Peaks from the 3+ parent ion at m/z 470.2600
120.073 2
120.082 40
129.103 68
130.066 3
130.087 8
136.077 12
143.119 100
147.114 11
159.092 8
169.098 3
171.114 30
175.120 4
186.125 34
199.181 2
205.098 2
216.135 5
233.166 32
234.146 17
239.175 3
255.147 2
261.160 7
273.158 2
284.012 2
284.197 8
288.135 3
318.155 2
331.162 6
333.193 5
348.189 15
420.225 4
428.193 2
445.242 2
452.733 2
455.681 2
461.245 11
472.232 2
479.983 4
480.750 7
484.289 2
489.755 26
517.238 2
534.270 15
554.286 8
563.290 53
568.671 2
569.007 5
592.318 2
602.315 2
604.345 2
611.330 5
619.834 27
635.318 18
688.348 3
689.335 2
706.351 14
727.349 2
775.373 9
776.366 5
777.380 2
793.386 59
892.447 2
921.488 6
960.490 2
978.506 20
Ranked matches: {"GLLFGKSATWNSK": 0.99}
PTMs: none; Calculated monoisotopic mass: 1407.7510 Da; Bonds covered: 11 of 12; From protein: Glutathione S-transferase Mu 5 (GSTM5, P46439); Protein's organism: Homo sapiens
Assignments:
120.073 2 ?
120.082 40 immonium F
129.103 68 y1-H2O
130.066 3 ?
130.087 8 y1-NH3
136.077 12 ?
143.119 100 a2
147.114 11 y1
159.092 8 immonium W
169.098 3 ?
171.114 30 b2
175.120 4 ?
186.125 34 int(GK)
199.181 2 ?
205.098 2 int(FG)
216.135 5 y2-H2O
233.166 32 int(LF-CO)
234.146 17 y2
239.175 3 ?
255.147 2 int(GKS-H2O)
261.160 7 int(LF)
273.158 2 int(GKS)
284.012 2 ?
284.197 8 b3
288.135 3 int(TW)
318.155 2 ?
331.162 6 y3-NH3
333.193 5 int(FGK)
348.189 15 y3
420.225 4 int(FGKS)
428.193 2 ?
445.242 2 ?
452.733 2 y8-NH3++
455.681 2 ?
461.245 11 y8++
472.232 2 ?
479.983 4 ?
480.750 7 y9-H2O++
484.289 2 ?
489.755 26 y9++
517.238 2 y4-NH3
534.270 15 y4
554.286 8 y10-H2O++
563.290 53 y10++
568.671 2 ?
569.007 5 ?
592.318 2 ?
602.315 2 ?
604.345 2 ?
611.330 5 ?
619.834 27 y11++
635.318 18 y5
688.348 3 y6-H2O
689.335 2 ?
706.351 14 y6
727.349 2 ?
775.373 9 y7-H2O
776.366 5 y7-NH3
777.380 2 ?
793.386 59 y7
892.447 2 ?
921.488 6 y8
960.490 2 y9-H2O
978.506 20 y9

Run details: Sample species: Homo sapiens. The enzyme used for digestion was trypsin. These are HCD spectra.